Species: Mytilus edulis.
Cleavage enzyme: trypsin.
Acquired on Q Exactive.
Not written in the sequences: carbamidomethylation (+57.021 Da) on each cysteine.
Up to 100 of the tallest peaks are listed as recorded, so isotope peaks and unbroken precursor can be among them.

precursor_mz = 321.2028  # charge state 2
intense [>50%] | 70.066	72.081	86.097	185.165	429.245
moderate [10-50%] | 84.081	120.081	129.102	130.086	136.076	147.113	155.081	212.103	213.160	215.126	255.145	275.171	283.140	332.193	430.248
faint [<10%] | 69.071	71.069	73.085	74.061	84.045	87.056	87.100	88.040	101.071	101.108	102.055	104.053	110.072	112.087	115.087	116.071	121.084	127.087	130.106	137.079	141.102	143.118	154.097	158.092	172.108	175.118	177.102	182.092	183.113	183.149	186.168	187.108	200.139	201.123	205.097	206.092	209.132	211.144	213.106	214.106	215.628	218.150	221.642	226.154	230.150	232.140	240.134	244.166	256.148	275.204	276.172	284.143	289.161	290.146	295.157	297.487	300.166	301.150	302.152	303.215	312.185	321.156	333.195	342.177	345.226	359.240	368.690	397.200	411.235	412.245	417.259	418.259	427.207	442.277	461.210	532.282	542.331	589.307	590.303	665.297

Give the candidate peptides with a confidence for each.
VLPGGAK
Confidence: very high

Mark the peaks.
- y1, 147.113
- y2, 218.150
- y3, 275.171
- y4, 332.193
- y5, 429.245
- y5²⁺, 215.126
- y6, 542.331
- b2, 213.160
- y1-H2O, 129.102
- y1-NH3, 130.086
- y2-H2O, 200.139
- y2-NH3, 201.123
- a2, 185.165
- PG-CO internal, 127.087
- PG internal, 155.081
- LP-CO internal, 183.149
- LP internal, 211.144
- PGG internal, 212.103
- PGGA internal, 283.140
- imm P, 70.066
- imm V, 72.081
- imm K-NH3, 84.081
- imm L/I, 86.097
- imm K, 101.108
- imm P isotope, 71.069
- imm V isotope, 73.085
- imm L/I isotope, 87.100
- y1-H2O isotope, 130.106
- a2 isotope, 186.168
- PGG internal isotope, 213.106
- y5²⁺ isotope, 215.628
- y3 isotope, 276.172
- PGGA internal isotope, 284.143
- y4 isotope, 333.195
- y5 isotope, 430.248